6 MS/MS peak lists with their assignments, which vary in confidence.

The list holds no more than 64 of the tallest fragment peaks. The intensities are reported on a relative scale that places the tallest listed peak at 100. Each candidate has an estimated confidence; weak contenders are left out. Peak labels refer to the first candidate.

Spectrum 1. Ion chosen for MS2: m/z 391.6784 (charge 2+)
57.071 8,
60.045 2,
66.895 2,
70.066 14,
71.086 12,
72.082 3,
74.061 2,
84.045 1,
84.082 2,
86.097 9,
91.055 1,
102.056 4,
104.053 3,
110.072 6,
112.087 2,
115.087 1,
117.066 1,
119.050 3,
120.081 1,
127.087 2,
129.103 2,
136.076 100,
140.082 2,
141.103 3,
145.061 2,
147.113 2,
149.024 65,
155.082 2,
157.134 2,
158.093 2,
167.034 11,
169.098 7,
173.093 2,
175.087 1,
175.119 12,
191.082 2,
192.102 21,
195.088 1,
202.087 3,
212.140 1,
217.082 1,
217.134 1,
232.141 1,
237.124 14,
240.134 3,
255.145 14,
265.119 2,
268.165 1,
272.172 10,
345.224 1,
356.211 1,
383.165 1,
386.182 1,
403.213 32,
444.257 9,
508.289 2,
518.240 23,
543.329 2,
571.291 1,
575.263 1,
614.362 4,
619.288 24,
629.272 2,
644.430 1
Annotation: nothing assigned
Top hit: not identified

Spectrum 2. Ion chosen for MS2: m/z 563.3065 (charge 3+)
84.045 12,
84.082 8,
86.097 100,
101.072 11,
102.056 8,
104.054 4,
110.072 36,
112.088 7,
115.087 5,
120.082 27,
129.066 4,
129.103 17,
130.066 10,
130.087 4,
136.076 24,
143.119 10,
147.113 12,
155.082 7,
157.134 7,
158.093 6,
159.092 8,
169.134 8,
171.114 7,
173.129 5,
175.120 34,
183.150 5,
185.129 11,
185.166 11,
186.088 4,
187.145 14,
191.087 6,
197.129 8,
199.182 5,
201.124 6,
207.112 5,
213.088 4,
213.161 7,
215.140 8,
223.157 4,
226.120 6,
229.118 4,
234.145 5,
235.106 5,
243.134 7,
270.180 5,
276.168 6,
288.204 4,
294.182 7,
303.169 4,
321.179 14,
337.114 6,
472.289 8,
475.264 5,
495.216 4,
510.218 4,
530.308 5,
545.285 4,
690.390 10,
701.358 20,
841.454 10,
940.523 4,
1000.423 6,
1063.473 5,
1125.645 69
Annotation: nothing assigned
Top hit: none found

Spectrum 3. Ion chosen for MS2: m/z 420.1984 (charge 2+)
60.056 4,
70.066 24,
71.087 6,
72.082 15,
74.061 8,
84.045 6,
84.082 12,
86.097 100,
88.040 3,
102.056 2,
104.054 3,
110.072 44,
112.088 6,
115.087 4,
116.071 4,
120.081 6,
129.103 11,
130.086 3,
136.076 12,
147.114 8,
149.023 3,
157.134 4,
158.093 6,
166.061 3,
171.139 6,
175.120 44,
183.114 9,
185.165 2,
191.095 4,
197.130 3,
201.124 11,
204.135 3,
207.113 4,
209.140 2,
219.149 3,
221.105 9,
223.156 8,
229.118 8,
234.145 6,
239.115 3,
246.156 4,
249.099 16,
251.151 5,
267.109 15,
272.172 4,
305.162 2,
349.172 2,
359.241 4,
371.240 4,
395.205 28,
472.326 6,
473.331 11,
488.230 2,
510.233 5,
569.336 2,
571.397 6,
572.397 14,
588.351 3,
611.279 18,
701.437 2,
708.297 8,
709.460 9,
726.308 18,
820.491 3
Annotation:
- immonium T, 74.061
- immonium L/I, 86.097
- immonium D, 88.040
- immonium R-NH3, 112.088
- immonium Y, 136.076
- y1-NH3, 158.093
- y1, 175.120
- a2, 201.124
- b2, 229.118
- y3, 395.205
- y4, 510.233
- y5, 611.279
- y6-H2O, 708.297
- y6, 726.308
Top hit: LDTDGYR
Est. probability: 85%
Alternatives: other - 15%
Mass error: +0.2 ppm

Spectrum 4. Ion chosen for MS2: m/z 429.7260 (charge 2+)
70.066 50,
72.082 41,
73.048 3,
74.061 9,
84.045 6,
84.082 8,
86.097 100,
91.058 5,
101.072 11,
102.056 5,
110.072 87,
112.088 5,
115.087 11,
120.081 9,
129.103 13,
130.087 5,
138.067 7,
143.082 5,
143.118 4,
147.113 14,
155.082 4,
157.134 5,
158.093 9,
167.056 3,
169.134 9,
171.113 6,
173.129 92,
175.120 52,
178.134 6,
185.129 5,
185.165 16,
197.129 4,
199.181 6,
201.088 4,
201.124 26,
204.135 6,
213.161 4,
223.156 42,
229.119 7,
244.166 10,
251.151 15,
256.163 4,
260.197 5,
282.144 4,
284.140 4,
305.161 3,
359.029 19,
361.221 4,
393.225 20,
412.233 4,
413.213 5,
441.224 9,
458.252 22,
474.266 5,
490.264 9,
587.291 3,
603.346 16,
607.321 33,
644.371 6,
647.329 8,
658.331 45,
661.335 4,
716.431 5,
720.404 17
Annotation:
- immonium P, 70.066
- immonium V, 72.082
- a1, 74.061
- immonium E-H2O, 84.045
- immonium E, 102.056
- immonium R-NH3, 112.088
- y1-NH3, 158.093
- a2, 173.129
- y1, 175.120
- b2, 201.124
- a3, 244.166
- y3-NH3, 441.224
- y3, 458.252
- y4, 587.291
- y5, 658.331
Top hit: TVAEPWR
Est. probability: 60%
Alternatives: other - 40%

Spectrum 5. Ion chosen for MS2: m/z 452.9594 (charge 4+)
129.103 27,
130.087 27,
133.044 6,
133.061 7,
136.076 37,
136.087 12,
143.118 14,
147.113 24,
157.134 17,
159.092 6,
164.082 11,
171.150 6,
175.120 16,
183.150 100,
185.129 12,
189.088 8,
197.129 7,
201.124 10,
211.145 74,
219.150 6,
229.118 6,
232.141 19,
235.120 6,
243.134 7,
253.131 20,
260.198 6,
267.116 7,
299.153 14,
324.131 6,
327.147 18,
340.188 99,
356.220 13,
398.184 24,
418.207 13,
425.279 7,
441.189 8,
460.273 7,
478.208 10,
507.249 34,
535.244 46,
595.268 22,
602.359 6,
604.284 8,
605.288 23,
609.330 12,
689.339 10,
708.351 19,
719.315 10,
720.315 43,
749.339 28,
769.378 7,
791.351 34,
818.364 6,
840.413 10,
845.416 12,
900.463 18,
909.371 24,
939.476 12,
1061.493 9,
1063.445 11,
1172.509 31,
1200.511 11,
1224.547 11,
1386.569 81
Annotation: nothing assigned
Top hit: not identified

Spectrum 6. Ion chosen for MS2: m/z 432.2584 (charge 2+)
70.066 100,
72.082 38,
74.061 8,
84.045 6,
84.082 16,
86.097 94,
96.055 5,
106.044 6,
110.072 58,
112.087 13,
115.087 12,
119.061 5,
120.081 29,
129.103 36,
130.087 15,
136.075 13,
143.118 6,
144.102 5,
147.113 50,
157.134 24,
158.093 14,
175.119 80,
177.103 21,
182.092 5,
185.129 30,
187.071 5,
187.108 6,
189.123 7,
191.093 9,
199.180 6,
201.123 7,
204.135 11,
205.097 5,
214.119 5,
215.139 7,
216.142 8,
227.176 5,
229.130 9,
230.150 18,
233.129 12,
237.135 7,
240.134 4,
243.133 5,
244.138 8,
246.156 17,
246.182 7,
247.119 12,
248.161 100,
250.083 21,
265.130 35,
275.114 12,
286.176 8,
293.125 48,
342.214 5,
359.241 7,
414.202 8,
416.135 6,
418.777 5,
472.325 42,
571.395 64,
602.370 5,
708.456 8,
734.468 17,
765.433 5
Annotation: nothing assigned
Top hit: unidentified

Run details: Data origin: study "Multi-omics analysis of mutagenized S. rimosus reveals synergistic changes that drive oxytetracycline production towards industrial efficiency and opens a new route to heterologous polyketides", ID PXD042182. Species sampled: Streptomyces rimosus subsp. rimosus. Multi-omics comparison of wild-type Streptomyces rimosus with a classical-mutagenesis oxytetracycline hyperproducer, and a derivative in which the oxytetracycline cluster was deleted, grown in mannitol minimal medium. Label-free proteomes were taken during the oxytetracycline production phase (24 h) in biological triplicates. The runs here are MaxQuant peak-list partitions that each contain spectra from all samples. Protease: trypsin. The spectra were recorded on Q Exactive HF. These are deconvoluted peaks, so an ion of higher charge, the precursor included, can appear at its 1+ m/z.